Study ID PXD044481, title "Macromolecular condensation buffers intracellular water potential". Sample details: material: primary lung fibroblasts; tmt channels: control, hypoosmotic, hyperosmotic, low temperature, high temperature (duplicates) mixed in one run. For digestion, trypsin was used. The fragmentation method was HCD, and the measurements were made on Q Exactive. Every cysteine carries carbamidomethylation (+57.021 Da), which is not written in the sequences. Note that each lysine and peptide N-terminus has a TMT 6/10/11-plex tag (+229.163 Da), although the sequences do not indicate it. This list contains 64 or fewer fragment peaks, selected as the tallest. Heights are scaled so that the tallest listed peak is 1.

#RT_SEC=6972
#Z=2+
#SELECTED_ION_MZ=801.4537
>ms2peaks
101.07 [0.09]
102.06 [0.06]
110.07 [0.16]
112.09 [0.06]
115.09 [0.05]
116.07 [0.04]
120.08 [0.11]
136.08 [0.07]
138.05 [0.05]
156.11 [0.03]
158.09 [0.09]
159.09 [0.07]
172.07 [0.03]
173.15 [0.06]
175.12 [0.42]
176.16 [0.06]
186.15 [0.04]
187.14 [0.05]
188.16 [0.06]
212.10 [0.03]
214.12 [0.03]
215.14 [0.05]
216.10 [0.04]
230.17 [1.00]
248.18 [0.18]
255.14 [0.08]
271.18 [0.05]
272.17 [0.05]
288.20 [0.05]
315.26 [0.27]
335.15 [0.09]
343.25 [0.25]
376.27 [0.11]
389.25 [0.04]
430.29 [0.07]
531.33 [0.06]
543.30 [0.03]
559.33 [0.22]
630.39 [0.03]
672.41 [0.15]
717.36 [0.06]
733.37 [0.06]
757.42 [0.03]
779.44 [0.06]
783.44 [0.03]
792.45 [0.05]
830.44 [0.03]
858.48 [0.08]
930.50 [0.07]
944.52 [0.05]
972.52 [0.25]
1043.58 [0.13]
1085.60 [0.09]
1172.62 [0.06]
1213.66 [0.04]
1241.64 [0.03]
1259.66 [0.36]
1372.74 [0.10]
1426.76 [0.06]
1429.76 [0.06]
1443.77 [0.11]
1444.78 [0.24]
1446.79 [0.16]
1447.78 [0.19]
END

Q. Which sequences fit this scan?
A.
* ISELEGNLQTLR (0.99)

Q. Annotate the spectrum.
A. 101.07 is imm Q | 102.06 is imm E | 112.09 is imm R-NH3 | 158.09 is y1-NH3+ | 172.07 is int. GN | 175.12 is y1+ | 187.14 is int. TL-CO | 215.14 is int. TL | 230.17 is whole tag | 271.18 is y2-NH3+ | 288.20 is y2+ | 315.26 is a1+ | 343.25 is b1+ | 389.25 is y3+ | 430.29 is b2+ | 531.33 is a3+ | 559.33 is b3+ | 630.39 is y5+ | 672.41 is b4+ | 783.44 is b5-H2O+ | 792.45 is parent-H2O++ | 858.48 is b6+ | 930.50 is y8+ | 944.52 is a7+ | 972.52 is b7+ | 1043.58 is y9+ | 1085.60 is b8+ | 1172.62 is y10+ | 1213.66 is b9+ | 1241.64 is y11-H2O+ | 1259.66 is y11+

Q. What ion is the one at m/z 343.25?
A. For m/z 343.25, the assignment is b1+: the first residue (I), charge 1+.